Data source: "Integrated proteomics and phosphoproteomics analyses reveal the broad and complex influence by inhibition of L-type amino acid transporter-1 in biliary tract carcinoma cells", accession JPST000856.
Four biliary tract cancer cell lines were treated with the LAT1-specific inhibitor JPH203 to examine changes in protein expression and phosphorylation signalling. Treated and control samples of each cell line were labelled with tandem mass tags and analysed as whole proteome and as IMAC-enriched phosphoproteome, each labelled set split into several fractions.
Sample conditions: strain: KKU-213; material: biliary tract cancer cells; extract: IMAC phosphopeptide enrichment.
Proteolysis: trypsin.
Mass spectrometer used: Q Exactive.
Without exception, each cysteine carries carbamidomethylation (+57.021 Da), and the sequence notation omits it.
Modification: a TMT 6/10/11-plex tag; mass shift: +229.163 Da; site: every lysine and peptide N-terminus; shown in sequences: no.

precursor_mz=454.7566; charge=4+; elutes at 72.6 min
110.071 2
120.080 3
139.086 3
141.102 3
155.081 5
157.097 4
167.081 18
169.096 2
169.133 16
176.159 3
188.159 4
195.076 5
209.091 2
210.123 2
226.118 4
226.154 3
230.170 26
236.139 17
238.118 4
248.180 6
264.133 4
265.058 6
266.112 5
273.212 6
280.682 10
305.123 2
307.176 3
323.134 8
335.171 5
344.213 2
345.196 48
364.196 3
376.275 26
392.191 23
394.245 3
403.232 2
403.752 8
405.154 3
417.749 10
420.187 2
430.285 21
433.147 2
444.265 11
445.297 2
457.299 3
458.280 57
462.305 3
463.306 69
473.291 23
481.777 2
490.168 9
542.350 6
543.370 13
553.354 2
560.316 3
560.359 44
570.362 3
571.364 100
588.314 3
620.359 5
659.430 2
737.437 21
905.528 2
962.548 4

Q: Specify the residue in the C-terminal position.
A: Lysine, K.

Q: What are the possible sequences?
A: DLLPS(ph)PAGPVPSK (confidence 99%)

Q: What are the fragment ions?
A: 571.364 = b3, 463.306 = y2, 458.280 = b2, 345.196 = b1, 560.359 = y3, 230.170 = cleaved tag, 376.275 = y1, 430.285 = a2, 737.437 = b5-H3PO4, 543.370 = a3, 280.682 = y3(2+), 490.168 = int. PS(ph)PAG, 265.058 = int. PS(ph), 542.350 = y3-H2O, 155.081 = int. GP, 962.548 = b8-H3PO4, 226.118 = int. PAG, 141.102 = int. PA-CO, 905.528 = b7-H3PO4, 445.297 = y2-H2O, 659.430 = y4, 433.147 = int. PS(ph)PA, 169.096 = int. PA, 553.354 = b3-H2O